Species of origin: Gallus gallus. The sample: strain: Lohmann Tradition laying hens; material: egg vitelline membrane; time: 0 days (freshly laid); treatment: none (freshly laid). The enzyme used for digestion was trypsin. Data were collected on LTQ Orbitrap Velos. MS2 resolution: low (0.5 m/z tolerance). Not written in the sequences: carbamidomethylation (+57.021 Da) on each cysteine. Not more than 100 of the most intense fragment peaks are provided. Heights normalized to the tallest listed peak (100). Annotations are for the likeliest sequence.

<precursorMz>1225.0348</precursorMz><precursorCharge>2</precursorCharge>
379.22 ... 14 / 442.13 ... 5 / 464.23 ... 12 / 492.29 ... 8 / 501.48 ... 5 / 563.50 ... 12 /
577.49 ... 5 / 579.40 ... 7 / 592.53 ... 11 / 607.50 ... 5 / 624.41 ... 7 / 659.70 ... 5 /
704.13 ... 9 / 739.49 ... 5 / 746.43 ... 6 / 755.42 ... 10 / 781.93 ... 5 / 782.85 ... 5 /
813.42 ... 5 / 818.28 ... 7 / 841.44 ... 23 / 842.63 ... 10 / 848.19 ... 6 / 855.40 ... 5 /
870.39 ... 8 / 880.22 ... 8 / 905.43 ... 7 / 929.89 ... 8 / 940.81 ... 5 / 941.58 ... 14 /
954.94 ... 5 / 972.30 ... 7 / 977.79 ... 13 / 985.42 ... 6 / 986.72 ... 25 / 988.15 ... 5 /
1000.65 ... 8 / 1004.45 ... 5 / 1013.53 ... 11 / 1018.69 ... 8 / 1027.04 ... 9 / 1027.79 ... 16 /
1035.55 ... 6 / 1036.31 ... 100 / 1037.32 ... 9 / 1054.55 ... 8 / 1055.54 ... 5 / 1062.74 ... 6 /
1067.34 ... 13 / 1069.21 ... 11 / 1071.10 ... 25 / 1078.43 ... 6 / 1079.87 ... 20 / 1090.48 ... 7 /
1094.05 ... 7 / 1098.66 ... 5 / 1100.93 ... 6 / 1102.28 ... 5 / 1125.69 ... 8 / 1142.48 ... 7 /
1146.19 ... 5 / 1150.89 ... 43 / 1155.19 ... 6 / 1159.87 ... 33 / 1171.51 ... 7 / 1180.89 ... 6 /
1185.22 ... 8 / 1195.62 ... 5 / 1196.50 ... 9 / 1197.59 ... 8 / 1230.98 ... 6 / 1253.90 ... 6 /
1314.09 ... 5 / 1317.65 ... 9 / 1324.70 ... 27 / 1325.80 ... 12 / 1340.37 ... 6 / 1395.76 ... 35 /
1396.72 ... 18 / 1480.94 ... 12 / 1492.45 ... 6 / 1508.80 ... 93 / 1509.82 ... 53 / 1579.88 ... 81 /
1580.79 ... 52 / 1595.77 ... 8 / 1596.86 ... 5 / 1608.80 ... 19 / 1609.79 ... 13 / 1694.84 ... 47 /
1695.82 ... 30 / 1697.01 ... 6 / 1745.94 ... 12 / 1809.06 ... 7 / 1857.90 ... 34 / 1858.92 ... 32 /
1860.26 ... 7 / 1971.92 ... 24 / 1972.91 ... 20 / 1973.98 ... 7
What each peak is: y3 +SCI 379.22; y5 +NV 592.53; y6 +Y 755.42; y7 +D 870.39; y8 +A 941.58; y9 +L 1054.55; y10 +A 1125.69; y14 1608.80; y15 +H 1745.94; y16^2+ +Y 954.94; y18^2+ +DY 1094.05; b6 841.44; b9 +PEE 1196.50; b10 +Q 1324.70; b11 +A 1395.76; b12 +L 1508.80; b13 +A 1579.88; b14 +D 1694.84; b15 +Y 1857.90; b16 +N 1971.92; b16^2+ 986.72; b18^2+ +VS 1079.87; b19^2+ +C 1159.87; a6 813.42; y17-H2O^2+ or b17-NH3^2+ 1027.79; b17^2+ or y17^2+ 1036.31; b6 13C 842.63; y9 13C 1055.54; b9 13C 1197.59; b10 13C 1325.80; b11 13C 1396.72; b12 13C 1509.82; b13 13C 1580.79; y14 13C 1609.79; b14 13C 1695.82; b15 13C 1858.92; b16 13C 1972.91
First choice: VYDYYHPEEQALADYNVSCI [0.99]
Formula: C110H153N25O37S; Mass error: -1.2 ppm; Bonds covered: 15 of 19; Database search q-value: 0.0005; Protein's organism: Gallus gallus; Observed mass: 2448.055 Da; Order not fixed by the main ion series: V1-Y2, D3-Y4, P7-E9